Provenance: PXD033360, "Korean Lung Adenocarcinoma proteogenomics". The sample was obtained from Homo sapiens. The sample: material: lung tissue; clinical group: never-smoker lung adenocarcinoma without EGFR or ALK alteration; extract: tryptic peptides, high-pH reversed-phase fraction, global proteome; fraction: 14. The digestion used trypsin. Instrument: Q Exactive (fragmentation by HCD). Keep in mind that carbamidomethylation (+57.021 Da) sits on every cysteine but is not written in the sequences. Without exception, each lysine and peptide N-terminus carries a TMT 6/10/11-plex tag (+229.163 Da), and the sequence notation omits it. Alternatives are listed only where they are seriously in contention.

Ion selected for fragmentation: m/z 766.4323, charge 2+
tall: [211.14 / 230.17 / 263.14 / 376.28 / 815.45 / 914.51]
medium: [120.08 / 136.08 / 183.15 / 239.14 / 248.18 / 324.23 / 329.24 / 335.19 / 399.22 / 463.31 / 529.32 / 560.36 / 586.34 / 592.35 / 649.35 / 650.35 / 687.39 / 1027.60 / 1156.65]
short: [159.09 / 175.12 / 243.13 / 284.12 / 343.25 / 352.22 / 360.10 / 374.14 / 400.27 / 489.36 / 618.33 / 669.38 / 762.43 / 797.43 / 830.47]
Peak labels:
mz,ion
263.14,y2
329.24,b1
400.27,b2
529.32,b3
586.34,b4
687.39,b5
815.45,b6
914.51,b7
1027.60,b8
1156.65,b9
669.38,b5-H2O
797.43,b6-H2O
183.15,int. LP-CO
211.14,int. LP
243.13,int. LE
120.08,immonium F
230.17,tag ion
Hits:
1. VAEGTQVLELPF | confident
Mods: only the fixed ones; Error: +0.3 ppm; Explained intensity: 59%; Backbone bonds with an ion: 10 of 11; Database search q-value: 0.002; Protein match: Antithrombin-III (SERPINC1, P01008); Protein's organism: Homo sapiens; Peptide ends: one end was not made by the enzyme; Order taken from the database: P11-F12